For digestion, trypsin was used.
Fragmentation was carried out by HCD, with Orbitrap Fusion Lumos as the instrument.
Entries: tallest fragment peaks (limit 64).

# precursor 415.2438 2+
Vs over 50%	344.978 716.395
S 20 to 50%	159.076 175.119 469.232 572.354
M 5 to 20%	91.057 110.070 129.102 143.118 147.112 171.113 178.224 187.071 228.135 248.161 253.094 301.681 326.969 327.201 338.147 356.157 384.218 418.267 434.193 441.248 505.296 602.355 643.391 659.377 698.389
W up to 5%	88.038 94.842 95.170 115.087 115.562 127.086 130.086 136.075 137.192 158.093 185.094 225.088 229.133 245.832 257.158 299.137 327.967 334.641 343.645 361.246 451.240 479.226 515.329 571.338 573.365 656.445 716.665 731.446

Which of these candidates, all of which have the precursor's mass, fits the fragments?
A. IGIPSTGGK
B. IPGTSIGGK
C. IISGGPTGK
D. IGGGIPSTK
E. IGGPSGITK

E
Matched b and y ions by option: 4 for A, 2 for B, 2 for C, 8 for D and 12 for E.

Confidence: very high
Ions assigned:
y1 +K	147.112
y2 +T	248.161
y3 +I	361.246
y4 +G	418.267
y5 +S	505.296
y6 +P	602.355
y6²⁺	301.681
y7 +G	659.377
y8 +G	716.395
b2 +IG	171.113
b3 +G	228.135
b6 +PSG	469.232
y1-H2O	129.102
y1-NH3	130.086
y8-H2O	698.389
a2	143.118
a6	441.248
int(GGPS)	299.137